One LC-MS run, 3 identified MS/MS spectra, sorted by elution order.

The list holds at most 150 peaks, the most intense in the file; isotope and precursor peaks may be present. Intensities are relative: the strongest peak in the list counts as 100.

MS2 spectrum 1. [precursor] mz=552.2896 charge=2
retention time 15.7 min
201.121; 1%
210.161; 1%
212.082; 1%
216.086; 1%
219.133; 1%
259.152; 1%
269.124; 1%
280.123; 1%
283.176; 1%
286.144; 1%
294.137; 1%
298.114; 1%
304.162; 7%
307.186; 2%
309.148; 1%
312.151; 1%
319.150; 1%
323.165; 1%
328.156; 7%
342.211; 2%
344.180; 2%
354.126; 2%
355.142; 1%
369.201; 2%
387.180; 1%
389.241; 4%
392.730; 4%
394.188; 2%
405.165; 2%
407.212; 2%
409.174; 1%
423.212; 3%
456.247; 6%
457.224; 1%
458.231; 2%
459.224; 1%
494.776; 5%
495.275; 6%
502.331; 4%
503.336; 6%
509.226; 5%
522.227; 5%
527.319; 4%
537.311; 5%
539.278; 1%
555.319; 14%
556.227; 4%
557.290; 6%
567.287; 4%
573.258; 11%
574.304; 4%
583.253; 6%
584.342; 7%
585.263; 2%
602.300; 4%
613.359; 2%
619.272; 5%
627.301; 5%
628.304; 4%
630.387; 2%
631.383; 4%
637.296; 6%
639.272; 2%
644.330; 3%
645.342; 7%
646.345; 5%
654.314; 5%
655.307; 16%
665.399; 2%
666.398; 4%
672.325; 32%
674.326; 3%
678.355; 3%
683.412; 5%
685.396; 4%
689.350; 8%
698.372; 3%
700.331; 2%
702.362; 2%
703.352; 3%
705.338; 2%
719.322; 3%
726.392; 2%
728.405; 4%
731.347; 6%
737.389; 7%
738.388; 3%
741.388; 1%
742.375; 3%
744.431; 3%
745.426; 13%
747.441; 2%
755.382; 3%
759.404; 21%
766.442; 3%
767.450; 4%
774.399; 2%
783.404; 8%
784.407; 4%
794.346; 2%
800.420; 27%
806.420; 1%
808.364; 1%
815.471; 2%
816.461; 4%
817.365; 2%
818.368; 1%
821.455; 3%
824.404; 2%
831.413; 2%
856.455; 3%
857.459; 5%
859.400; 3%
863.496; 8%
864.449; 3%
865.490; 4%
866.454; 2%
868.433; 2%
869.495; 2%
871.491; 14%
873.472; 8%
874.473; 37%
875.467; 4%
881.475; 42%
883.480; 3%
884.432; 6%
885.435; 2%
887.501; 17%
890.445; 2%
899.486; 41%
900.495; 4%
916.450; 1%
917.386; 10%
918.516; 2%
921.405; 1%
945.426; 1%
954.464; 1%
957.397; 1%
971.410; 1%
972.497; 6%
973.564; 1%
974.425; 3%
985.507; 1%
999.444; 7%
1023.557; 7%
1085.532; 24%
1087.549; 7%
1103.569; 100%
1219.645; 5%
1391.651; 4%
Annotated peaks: 304.162 (y_2+) | 759.404 (y_6+) | 887.501 (y_7+) | 494.776 (y_8++) | 573.258 (b_5+) | 672.325 (b_6+) | 800.420 (b_7+) | 899.486 (b_8+) | 742.375 (y_6-NH3+) | 556.227 (b_5-NH3+) | 654.314 (b_6-H2O+) | 881.475 (b_8-H2O+) | 644.330 (a_6+) | 871.491 (a_8+) | 1103.569 (parent+) | 328.156 (int NNV) | 342.211 (int NVK) | 456.247 (int KNNV) | 458.231 (int TKNN) | 495.275 (y_8++ iso1) | 900.495 (b_8+ iso1)
Leading candidate: DTKNNVKVW
Estimated probability: 99%
Source protein: Phospholipid-transporting ATPase ABCA1 (ABCA1, O95477)

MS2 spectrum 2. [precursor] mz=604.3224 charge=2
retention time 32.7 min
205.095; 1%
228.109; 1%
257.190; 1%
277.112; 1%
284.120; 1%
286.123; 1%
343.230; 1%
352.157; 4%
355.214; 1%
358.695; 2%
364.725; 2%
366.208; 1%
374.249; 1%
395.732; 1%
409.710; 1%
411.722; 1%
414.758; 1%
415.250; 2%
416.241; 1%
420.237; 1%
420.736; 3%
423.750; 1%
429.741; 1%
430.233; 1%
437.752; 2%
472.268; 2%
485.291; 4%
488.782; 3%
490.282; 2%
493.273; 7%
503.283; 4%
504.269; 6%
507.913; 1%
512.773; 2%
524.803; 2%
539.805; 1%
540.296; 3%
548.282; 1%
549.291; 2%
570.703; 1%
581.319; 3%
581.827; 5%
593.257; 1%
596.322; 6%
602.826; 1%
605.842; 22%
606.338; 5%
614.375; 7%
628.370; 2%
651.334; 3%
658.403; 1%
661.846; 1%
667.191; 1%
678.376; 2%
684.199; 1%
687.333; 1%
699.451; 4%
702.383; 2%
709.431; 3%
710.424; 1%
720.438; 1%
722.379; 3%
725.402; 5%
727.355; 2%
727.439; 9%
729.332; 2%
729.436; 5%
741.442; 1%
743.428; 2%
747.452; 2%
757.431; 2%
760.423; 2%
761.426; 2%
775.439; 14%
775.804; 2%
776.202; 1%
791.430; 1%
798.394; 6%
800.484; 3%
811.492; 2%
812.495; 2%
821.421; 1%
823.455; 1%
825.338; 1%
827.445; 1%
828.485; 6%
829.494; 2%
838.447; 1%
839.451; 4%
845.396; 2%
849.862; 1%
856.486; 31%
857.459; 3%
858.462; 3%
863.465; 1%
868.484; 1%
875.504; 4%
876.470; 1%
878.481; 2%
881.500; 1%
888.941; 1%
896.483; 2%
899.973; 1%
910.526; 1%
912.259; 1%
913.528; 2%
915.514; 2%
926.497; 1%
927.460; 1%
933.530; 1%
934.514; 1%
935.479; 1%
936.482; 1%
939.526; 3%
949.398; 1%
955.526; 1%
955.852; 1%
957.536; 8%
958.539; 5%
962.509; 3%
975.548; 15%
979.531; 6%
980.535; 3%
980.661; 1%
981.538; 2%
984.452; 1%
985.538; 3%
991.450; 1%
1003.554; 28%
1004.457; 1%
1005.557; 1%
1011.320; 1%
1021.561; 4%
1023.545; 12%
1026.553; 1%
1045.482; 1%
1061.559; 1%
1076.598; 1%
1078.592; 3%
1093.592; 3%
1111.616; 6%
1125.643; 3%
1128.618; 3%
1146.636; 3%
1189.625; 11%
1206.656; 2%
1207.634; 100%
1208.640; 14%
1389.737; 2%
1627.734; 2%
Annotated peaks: 205.095 (y_1+) | 352.157 (y_2+) | 722.379 (y_5+) | 878.481 (y_6+) | 979.531 (y_7+) | 490.282 (y_7++) | 1078.592 (y_8+) | 539.805 (y_8++) | 614.375 (b_5+) | 727.439 (b_6+) | 856.486 (b_7+) | 1003.554 (b_8+) | 962.509 (y_7-NH3+) | 1061.559 (y_8-NH3+) | 709.431 (b_6-H2O+) | 710.424 (b_6-NH3+) | 355.214 (b_6-H2O++) | 839.451 (b_7-NH3+) | 420.237 (b_7-NH3++) | 985.538 (b_8-H2O+) | 493.273 (b_8-H2O++) | 699.451 (a_6+) | 828.485 (a_7+) | 975.548 (a_8+) | 1207.634 (parent+) | 829.494 (a_7+ iso1) | 980.535 (y_7+ iso1) | 981.538 (y_7+ iso2) | 1208.640 (parent+ iso1)
Leading candidate: EVTRKLEFW
Estimated probability: 99%
Source protein: Kinesin-like protein KIF13B (KIF13B, Q9NQT8)

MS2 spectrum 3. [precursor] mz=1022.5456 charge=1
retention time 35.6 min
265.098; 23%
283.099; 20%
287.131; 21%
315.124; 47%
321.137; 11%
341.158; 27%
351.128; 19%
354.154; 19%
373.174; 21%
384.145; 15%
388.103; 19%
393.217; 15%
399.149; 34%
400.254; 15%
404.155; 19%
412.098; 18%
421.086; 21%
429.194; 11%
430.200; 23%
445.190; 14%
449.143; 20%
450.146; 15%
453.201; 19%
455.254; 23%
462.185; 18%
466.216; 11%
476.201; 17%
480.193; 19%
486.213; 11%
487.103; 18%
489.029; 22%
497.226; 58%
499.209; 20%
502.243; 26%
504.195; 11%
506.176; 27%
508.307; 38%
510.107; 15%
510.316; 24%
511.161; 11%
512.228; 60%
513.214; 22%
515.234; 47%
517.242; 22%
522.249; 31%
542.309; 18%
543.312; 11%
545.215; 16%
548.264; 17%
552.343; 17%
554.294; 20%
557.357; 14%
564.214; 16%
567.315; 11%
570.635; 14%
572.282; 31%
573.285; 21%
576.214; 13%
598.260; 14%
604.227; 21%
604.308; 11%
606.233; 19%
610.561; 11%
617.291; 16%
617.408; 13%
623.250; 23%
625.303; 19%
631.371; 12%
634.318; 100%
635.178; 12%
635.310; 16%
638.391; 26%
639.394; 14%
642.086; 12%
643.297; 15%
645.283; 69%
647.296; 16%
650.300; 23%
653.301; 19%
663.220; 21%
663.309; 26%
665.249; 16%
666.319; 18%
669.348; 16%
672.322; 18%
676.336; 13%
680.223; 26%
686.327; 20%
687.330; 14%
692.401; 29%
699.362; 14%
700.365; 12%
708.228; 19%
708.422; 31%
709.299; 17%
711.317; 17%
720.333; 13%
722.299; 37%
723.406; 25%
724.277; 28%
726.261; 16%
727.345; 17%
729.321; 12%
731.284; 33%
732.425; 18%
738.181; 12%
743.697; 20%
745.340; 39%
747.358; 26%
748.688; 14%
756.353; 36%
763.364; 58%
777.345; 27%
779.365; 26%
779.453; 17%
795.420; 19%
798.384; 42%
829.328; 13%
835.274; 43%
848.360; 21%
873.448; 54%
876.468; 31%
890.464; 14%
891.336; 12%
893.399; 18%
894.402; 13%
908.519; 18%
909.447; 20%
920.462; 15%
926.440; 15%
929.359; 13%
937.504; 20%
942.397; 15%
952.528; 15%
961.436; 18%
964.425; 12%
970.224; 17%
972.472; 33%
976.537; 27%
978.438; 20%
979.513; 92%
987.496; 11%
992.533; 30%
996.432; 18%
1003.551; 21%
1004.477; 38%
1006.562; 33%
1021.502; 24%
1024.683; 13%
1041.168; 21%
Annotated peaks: 508.307 (y_4+) | 708.422 (y_6+) | 779.453 (y_7+) | 908.519 (y_8+) | 315.124 (b_3+) | 515.234 (b_5+) | 763.364 (b_7+) | 890.464 (y_8-H2O+) | 384.145 (b_4-H2O+) | 497.226 (b_5-H2O+) | 645.283 (b_6-NH3+) | 745.340 (b_7-H2O+) | 873.448 (b_8-H2O+) | 287.131 (a_3+)
Leading candidate: NEASIFTKL
Estimated probability: 99%
Source protein: Nuclear receptor subfamily 1 group D member 2 (NR1D2, Q14995)

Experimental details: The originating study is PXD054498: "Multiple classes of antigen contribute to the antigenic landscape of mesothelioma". The sample under study is from Homo sapiens. Sample details: material: pleural effusion cells; clinical group: epithelioid malignant pleural mesothelioma; extract: HLA class I peptides (W6/32 immunoprecipitation). The peptides were not produced by a protease digestion step. The instrument used was Bruker Daltonics timsTOF series.